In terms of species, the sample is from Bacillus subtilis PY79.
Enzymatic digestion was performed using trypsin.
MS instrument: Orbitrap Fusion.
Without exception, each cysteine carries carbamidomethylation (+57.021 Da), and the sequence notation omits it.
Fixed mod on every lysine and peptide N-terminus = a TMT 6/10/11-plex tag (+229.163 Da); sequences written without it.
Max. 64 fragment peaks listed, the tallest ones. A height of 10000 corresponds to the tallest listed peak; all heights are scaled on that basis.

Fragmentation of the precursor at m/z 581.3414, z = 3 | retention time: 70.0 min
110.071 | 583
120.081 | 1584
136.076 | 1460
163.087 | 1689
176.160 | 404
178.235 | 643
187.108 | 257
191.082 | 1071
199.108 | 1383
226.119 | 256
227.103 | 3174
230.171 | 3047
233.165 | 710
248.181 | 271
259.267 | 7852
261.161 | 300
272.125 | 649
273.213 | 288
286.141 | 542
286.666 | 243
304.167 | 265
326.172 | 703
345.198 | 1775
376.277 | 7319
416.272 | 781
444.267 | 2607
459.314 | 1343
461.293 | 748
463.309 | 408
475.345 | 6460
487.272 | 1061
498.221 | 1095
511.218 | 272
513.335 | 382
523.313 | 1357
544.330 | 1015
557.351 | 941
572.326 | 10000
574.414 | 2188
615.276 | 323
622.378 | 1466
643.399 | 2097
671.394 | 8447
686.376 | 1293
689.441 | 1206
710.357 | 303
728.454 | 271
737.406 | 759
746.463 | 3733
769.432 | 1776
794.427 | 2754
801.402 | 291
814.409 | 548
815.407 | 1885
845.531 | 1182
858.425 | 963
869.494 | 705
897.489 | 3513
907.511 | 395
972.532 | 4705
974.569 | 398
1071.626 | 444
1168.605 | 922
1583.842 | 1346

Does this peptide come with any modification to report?
Modifications to report: none.

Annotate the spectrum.
mz,ion
199.108,internal-PE-CO
227.103,internal-PE
230.171,whole tag
272.125,internal-VGD
286.141,internal-EVG
326.172,internal-VPE
345.198,b1
376.277,y1
416.272,a2
444.267,b2
475.345,y2
498.221,internal-PEVGD
544.330,a3
572.326,b3
574.414,y3
643.399,a4
671.394,b4
689.441,y4
728.454,y5-H2O
746.463,y5
845.531,y6
869.494,a6
897.489,b6
974.569,y7
1071.626,y8
1168.605,b9

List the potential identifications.
DVQVPEVGDVVK 0.99